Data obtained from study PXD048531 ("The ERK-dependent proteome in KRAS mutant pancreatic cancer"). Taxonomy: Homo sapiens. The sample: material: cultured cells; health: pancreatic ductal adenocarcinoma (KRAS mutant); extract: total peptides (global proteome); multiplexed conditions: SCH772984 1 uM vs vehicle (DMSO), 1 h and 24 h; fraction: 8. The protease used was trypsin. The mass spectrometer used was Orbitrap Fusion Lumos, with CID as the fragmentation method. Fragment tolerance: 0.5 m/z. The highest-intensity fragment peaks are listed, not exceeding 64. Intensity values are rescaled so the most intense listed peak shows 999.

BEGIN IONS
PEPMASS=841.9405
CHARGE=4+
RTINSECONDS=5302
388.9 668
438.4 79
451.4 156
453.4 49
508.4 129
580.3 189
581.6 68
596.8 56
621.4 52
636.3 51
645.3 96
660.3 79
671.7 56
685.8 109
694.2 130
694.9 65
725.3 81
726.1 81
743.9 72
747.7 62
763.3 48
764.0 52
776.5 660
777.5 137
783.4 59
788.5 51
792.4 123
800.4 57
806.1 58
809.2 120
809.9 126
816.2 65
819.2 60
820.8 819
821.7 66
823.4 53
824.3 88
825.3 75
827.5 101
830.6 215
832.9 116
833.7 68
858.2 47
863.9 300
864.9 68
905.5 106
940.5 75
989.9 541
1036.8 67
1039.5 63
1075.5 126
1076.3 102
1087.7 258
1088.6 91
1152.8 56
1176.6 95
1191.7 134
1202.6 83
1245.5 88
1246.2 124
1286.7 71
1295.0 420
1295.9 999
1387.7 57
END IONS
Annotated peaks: 451.4 y1 +K(+304.21) | 580.3 y2 +E | 776.5 y4 +PV | 388.9 y4^2 | 438.4 y5^2 +V | 819.2 y12^2 | 989.9 y15^2 +PDE | 660.3 y15^3 | 1087.7 y17^2 +PV | 820.8 y20^3 +N(+0.98)GN | 792.4 b4 | 905.5 b5 +I | 1191.7 b8 +N(+0.98)GN | 1387.7 b10 +PV | 800.4 b12^2 +PD | 1075.5 b17^2 | 1152.8 b19^2 +PG | 1245.5 b20^2 +W | 1295.0 b21^2 +V | 777.5 y4 isotope
Assignment: (+304.21)-ETEQIN(+0.98)GNPVPDENGHIPGWVPVEK(+304.21)
Reliability: 70%
Lower-ranked matches: (+304.21)-ETEQINGN(+0.98)PVPDENGHIPGWVPVEK(+304.21) (25%)
The doubt is over which residue is modified.
Protein match: RNA ligase 1 (RLIG1, Q8N999); Location: 123-147; Species: Homo sapiens; Measured neutral mass: 3363.733 Da